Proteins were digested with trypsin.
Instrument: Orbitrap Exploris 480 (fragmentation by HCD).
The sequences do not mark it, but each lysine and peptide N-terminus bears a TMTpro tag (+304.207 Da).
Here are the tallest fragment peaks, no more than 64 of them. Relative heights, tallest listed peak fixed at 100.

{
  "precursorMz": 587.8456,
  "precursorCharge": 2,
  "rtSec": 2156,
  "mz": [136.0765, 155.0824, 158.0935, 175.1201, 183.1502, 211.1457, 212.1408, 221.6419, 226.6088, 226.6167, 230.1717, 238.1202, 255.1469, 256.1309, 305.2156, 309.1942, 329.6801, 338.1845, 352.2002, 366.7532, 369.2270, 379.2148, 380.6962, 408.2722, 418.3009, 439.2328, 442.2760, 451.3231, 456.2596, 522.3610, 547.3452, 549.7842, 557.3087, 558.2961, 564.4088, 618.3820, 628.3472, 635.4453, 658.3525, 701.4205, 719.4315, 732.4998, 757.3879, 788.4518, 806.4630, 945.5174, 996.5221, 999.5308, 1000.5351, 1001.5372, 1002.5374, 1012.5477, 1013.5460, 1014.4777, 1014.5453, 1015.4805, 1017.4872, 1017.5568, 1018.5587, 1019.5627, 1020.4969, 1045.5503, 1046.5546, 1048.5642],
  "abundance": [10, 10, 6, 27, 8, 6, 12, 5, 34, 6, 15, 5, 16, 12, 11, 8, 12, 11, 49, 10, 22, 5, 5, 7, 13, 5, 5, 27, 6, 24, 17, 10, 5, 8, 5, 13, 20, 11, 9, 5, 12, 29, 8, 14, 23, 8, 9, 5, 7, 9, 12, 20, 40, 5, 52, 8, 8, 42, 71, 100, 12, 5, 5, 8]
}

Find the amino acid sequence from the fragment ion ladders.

Precursor m/z 587.8456, charge 2+, neutral mass 1173.677 Da.

The y series is read from the C-terminus and starts from water plus a proton (19.018):
y1 175.1201: +156.1023 = R
y3 369.2270: +194.1069 = a mass that would fit P + P
y4 456.2596: +87.0326 = S
y5 557.3087: +101.0491 = T
y6 628.3472: +71.0385 = A
y7 757.3879: +129.0407 = E
The whole peptide (MH+) lies 417.30 above the last y ion, matching L/I with the terminal +304.21

b ladder, read from the N-terminal end, beginning with a proton (1.007):
b1 418.3009: +417.2936 = L/I with the terminal +304.21
b2 547.3452: +129.0443 = E
b3 618.3820: +71.0368 = A
b4 719.4315: +101.0495 = T
b5 806.4630: +87.0315 = S
Remaining mass between the last b ion and MH+ - H2O: 350.21 = a stretch of undetermined residues

Reading, N- to C-terminus: LEATS[gap 194.1069]R (unresolved stretches are given as masses). Mass does not tell L from I, so L stands for either.

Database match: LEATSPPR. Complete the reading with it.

PP accounts for the 194.1069 gap (calc. 194.106).
The whole peptide comes to 1173.668 Da, against 1173.677 measured.

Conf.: 0.99
Peak identities:
- y1+ +R, 175.1201
- y3+ +PP, 369.2270
- y4+ +S, 456.2596
- y5+ +T, 557.3087
- y6+ +A, 628.3472
- y7+ +E, 757.3879
- b1+ +L, 418.3009
- b2+ +E, 547.3452
- b3+ +A, 618.3820
- b4+ +T, 719.4315
- b5+ +S, 806.4630
- y1-NH3+, 158.0935
- y2-NH3+, 255.1469
- y3-NH3+, 352.2002
- y4-NH3+, 439.2328
- b4-H2O+, 701.4205
- b5-H2O+, 788.4518
- cleaved tag, 305.2156